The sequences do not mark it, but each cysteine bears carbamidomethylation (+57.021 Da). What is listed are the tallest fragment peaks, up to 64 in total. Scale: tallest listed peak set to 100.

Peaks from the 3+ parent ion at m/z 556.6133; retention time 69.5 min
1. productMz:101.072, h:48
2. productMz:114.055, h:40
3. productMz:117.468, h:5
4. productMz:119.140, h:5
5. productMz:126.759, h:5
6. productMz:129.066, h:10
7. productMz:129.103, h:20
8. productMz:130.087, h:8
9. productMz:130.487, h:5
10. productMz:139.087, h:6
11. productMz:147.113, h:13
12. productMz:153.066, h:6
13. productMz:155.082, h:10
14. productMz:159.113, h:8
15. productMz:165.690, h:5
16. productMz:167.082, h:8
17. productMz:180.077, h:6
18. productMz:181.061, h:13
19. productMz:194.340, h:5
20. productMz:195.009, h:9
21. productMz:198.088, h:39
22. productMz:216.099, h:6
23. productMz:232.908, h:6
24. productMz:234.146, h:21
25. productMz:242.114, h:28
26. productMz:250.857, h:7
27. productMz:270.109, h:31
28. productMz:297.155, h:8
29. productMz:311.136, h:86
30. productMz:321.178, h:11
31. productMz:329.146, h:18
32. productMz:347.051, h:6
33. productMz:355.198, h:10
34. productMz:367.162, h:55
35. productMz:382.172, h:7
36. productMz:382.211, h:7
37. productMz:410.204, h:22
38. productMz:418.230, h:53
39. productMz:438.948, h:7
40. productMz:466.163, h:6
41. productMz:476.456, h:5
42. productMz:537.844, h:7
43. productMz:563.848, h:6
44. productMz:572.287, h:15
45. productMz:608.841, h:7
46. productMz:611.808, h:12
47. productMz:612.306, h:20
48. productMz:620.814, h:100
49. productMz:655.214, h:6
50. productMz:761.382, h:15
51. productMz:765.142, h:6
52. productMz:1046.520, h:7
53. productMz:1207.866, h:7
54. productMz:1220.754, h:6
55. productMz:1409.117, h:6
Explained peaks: 147.113 y1, 234.146 y2, 321.178 y3, 418.230 y4, 761.382 y7, 1046.520 y10, 572.287 y11 2+, 620.814 y12 2+, 114.055 b1, 242.114 b2, 329.146 b3, 129.103 y1-H2O, 130.087 y1-NH3, 611.808 y12-H2O 2+, 612.306 y12-NH3 2+, 311.136 b3-H2O, 410.204 b4-H2O, 155.082 internal PG, 198.088 internal QS-H2O, 216.099 internal QS, 270.109 internal PGD, 367.162 internal PPGD, 101.072 Q immonium
Proposed sequence: [+42.0106]-AQSVPPGDINTQPSSK (confidence 99%)
Mods: acetylation on the N-terminus | Calculated monoisotopic mass: 1666.8162 Da | Precursor error: +1.1 ppm

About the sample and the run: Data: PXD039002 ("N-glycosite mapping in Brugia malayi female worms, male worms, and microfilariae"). The sample derives from Brugia malayi. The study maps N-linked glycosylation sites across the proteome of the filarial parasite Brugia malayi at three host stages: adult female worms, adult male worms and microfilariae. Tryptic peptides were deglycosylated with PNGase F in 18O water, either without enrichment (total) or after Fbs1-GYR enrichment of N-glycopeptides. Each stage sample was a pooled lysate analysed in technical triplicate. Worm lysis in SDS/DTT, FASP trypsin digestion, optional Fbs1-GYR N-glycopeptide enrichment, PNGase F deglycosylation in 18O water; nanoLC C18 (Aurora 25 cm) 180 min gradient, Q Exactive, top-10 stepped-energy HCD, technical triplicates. Sample details: material: whole worms; time: adult male; treatment: PNGase F deglycosylation in 18O water; extract: total tryptic peptides (no enrichment). The protein sample was treated with trypsin for digestion. The measurements were made on Q Exactive.